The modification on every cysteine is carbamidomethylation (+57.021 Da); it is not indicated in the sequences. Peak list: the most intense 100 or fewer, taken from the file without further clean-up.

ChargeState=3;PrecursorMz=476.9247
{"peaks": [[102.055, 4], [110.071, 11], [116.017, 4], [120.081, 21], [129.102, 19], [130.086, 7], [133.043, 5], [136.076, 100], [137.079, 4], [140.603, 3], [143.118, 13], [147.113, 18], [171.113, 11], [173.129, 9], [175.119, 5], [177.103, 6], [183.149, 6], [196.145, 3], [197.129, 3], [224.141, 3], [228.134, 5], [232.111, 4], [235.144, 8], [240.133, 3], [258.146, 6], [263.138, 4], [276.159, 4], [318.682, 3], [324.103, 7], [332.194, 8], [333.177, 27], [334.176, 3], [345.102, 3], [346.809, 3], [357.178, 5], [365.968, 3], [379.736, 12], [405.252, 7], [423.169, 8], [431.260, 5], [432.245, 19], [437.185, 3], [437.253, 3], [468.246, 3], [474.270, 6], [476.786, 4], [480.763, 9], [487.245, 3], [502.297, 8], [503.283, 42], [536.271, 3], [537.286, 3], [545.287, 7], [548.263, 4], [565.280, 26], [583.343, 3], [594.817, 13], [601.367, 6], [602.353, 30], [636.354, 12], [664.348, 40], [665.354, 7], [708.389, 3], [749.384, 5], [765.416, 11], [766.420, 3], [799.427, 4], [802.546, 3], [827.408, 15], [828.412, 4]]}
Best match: KLYCVYVAVGQ(deam)K
Chance of being right: 99%
Precursor error: +2.8 ppm
Share of listed intensity explained: 70%
Backbone bonds with an ion: 9 of 11
Species: Saccharomyces cerevisiae
Observed mass: 1427.752 Da
Stretches of unproven order: K1-Y3
Fragment assignments: 147.113 [y1]; 276.159 [y2]; 333.177 [y3]; 432.245 [y4]; 503.283 [y5]; 602.353 [y6]; 765.416 [y7]; 405.252 [b3]; 565.280 [b4]; 664.348 [b5]; 827.408 [b6]; 129.102 [y1-H2O]; 130.086 [y1-NH3]; 258.146 [y2-H2O]; 537.286 [a4]; 636.354 [a5]; 143.118 [internal VA-CO]; 171.113 [internal VA]; 228.134 [internal AVG]; 235.144 [internal VY-CO]; 263.138 [internal VY]; 324.103 [internal YC]; 334.176 [internal YVA]; 357.178 [internal AVGQ(deam)]; 423.169 [internal YCV]; 437.185 [internal LYC]; 133.043 [immonium C(cam)]; 136.076 [immonium Y]; 137.079 [immonium Y isotope]; 665.354 [b5 isotope]; 766.420 [y7 isotope]; 828.412 [b6 isotope]

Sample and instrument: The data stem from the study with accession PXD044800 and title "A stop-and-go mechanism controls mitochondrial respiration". Source species: Saccharomyces cerevisiae. Conditions of this sample: material: mitochondria. Enzyme: trypsin. Tandem mass spectra were obtained on Orbitrap Exploris 480.